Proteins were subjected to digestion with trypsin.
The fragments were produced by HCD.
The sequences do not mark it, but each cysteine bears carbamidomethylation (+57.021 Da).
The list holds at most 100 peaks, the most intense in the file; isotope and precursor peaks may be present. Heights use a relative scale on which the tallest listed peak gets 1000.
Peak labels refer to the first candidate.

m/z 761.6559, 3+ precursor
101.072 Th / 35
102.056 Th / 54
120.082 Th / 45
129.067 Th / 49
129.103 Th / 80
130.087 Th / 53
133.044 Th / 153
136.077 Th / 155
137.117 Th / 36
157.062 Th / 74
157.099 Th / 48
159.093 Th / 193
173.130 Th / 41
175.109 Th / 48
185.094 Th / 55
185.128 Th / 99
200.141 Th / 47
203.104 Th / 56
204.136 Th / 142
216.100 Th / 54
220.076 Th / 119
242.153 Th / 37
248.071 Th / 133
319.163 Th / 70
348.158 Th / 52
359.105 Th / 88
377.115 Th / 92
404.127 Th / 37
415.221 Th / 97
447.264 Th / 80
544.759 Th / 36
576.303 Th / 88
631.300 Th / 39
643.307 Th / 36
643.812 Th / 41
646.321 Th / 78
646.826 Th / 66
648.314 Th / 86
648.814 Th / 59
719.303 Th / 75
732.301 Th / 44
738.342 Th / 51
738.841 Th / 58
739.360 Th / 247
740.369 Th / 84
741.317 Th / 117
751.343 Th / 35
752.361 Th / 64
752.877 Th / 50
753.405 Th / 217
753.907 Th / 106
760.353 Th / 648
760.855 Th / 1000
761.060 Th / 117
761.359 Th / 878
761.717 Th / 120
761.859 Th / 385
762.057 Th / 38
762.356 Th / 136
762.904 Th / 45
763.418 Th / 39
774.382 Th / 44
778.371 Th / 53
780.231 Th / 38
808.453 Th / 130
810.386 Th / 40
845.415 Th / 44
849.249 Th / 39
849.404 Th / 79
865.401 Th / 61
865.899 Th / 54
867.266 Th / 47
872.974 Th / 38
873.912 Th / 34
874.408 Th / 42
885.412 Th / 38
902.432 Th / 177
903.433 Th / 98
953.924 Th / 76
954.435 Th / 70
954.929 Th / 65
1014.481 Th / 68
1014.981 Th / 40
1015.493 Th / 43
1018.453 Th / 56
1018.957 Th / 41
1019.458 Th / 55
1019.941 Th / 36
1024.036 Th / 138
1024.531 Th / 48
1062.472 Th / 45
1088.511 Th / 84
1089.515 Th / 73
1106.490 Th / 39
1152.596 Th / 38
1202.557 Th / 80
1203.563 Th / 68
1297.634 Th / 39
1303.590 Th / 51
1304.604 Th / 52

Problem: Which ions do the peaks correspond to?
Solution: imm Q 101.072; imm E 102.056; y1-H2O 129.103; y1-NH3 130.087; a1 133.044; imm Y 136.077; imm W 159.093; y2 204.136; int(TN) 216.100; a2 220.076; b2 248.071; y3 319.163; b3-H2O 359.105; b3 377.115; int(CQD) 404.127; y4 447.264; y8++ 544.759; y5 576.303; y10-H2O++ 643.307; y10-H2O++ isotope 643.812; y6 739.360; y6 isotope 740.369; y12++ 752.361; b6 780.231; b7-H2O 849.249; y14-NH3++ 865.401; y14-NH3++ isotope 865.899; b7 867.266; y14++ 873.912; y14++ isotope 874.408; y7-NH3 885.412; y7 902.432; y7 isotope 903.433; y15++ 953.924; y16++ 1018.453; y16++ isotope 1018.957; y16++ 2nd isotope 1019.458; y8 1088.511; y8 isotope 1089.515; y9 1202.557; y9 isotope 1203.563; y10 1303.590; y10 isotope 1304.604

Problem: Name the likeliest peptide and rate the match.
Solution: CSECQDSLTNWYYEKDGK
Certainty: 0.99
Lower-ranked matches: nothing close

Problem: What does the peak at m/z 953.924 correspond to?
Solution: The identity of the m/z 953.924 peak is y15++: the last 15 residues (CQDSLTNWYYEKDGK), charge 2+.

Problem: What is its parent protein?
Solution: LIM domain kinase 2 (LIMK2, P53671), residues 40 to 57.